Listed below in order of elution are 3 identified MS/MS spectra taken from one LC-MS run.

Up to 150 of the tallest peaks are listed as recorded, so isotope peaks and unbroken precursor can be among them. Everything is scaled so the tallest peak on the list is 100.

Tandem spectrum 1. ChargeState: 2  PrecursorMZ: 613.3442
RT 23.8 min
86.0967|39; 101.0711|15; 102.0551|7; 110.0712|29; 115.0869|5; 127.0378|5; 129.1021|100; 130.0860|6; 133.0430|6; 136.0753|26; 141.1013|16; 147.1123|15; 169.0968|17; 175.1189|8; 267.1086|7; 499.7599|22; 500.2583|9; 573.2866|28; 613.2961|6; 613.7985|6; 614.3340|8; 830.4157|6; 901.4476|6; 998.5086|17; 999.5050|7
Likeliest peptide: KVPAASVPEAEK (90%)
Modifications: none; Calculated monoisotopic mass: 1224.6714 Da
Peaks accounted for:
- 102.0551: imm. E
- 129.1021: y1-H2O
- 130.0860: y1-NH3
- 147.1123: y1
- 499.7599: y10++
- 500.2583: y10++ M+1
- 573.2866: y5
- 830.4157: y8
- 901.4476: y9
- 998.5086: y10
- 999.5050: y10 M+1

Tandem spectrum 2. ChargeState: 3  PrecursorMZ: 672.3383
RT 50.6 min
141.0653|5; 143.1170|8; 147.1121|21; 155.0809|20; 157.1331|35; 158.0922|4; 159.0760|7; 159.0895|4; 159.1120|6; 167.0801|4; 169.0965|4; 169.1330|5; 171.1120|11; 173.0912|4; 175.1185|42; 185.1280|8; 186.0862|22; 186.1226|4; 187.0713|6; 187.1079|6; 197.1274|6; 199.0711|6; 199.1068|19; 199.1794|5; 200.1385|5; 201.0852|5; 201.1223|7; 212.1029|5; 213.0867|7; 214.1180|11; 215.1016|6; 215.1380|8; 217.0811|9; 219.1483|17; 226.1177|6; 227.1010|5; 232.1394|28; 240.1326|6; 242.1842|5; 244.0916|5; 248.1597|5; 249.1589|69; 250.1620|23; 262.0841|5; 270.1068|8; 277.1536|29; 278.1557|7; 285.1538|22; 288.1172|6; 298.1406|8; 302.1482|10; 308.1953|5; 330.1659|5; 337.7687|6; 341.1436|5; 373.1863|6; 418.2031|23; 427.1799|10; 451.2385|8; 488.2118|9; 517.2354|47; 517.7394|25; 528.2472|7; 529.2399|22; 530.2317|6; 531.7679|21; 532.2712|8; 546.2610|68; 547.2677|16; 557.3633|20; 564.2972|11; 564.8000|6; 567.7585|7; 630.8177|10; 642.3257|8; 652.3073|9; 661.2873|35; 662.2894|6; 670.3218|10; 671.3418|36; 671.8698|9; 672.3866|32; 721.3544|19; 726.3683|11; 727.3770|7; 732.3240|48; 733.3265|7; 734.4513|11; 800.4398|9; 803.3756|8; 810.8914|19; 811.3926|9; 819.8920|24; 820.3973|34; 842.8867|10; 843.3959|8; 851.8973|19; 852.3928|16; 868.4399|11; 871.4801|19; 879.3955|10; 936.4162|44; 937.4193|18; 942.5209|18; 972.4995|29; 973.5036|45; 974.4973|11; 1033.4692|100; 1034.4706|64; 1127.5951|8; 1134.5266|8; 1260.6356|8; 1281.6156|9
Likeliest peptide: ALKPPIGGM[+15.9949]TPGFADQGEGR (99%)
Modifications: oxidation on M9; Calculated monoisotopic mass: 2013.9942 Da
Peaks accounted for:
- 143.1170: internal IG-CO
- 155.0809: internal PG
- 157.1331: a2
- 158.0922: y1-NH3
- 159.0760: internal AD-CO
- 171.1120: internal IG
- 175.1185: y1
- 185.1280: b2
- 186.0862: internal QG
- 187.0713: internal AD
- 197.1274: b4-NH3++
- 199.1068: internal TP
- 232.1394: y2
- 242.1842: internal LK
- 244.0916: internal DQ
- 262.0841: internal GGM[+15.9949]
- 302.1482: internal PGF
- 308.1953: internal PPI
- 373.1863: internal PGFA
- 418.2031: y4
- 488.2118: internal PGFAD
- 517.2354: y10++
- 517.7394: y10++ M+1
- 528.2472: y5-H2O
- 529.2399: y5-NH3
- 546.2610: y5
- 547.2677: y5 M+1
- 567.7585: y11++
- 661.2873: y6
- 662.2894: y6 M+1
- 726.3683: b15-H2O++
- 732.3240: y7
- 733.3265: y7 M+1
- 734.4513: b8
- 803.3756: y16++
- 819.8920: y17-CH4SO++
- 820.3973: y17-CH4SO++ M+1
- 842.8867: y17-H2O++
- 843.3959: y17-H2O++ M+1
- 851.8973: y17++
- 852.3928: y17++ M+1
- 879.3955: y8
- 936.4162: y9
- 937.4193: y9 M+1
- 1033.4692: y10
- 1034.4706: y10 M+1
- 1134.5266: y11

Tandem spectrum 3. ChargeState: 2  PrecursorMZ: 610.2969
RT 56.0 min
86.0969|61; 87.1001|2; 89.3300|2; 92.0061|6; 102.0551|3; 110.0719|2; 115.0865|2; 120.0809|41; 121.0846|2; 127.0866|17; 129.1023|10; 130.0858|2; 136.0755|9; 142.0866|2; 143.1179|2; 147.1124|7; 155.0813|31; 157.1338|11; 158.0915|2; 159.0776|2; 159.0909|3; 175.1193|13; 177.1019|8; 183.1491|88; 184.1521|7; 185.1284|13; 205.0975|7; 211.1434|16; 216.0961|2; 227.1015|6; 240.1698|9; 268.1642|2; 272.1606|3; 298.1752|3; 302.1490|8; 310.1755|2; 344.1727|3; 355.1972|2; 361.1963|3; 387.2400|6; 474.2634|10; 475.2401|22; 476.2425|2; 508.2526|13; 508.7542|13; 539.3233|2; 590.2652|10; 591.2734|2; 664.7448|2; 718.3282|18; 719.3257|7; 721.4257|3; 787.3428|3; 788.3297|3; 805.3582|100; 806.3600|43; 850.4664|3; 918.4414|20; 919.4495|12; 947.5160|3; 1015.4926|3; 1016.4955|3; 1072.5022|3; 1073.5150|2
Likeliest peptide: FGPISQDNWR (99%)
Modifications: none; Calculated monoisotopic mass: 1218.5782 Da
Peaks accounted for:
- 86.0969: imm. L/I
- 87.1001: imm. L/I M+1
- 120.0809: imm. F
- 121.0846: imm. F M+1
- 127.0866: internal GP-CO
- 155.0813: internal GP
- 158.0915: y1-NH3
- 159.0909: imm. W
- 175.1193: y1
- 177.1019: a2
- 183.1491: internal PI-CO
- 184.1521: internal PI-CO M+1
- 205.0975: b2
- 211.1434: internal PI
- 216.0961: internal SQ
- 268.1642: internal GPI
- 298.1752: internal PIS
- 302.1490: b3
- 344.1727: y2-NH3
- 355.1972: internal GPIS
- 361.1963: y2
- 475.2401: y3
- 476.2425: y3 M+1
- 508.2526: y8++
- 508.7542: y8++ M+1
- 590.2652: y4
- 591.2734: y4 M+1
- 718.3282: y5
- 719.3257: y5 M+1
- 787.3428: y6-H2O
- 788.3297: y6-NH3
- 805.3582: y6
- 806.3600: y6 M+1
- 918.4414: y7
- 919.4495: y7 M+1
- 1015.4926: y8
- 1016.4955: y8 M+1
- 1072.5022: y9
- 1073.5150: y9 M+1

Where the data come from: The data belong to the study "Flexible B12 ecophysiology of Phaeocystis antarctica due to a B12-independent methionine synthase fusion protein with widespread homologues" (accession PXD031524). Sample source (organism): Phaeocystis antarctica. The study examines how the Antarctic haptophyte Phaeocystis antarctica responds to a matrix of iron and vitamin B12 conditions, testing whether it requires B12. Cultures were analysed by label-free shotgun proteomics with proteogenomics, which detected a B12-independent methionine synthase fusion protein (MetE-fusion). Digest: trypsin. Acquisition was done on Q Exactive.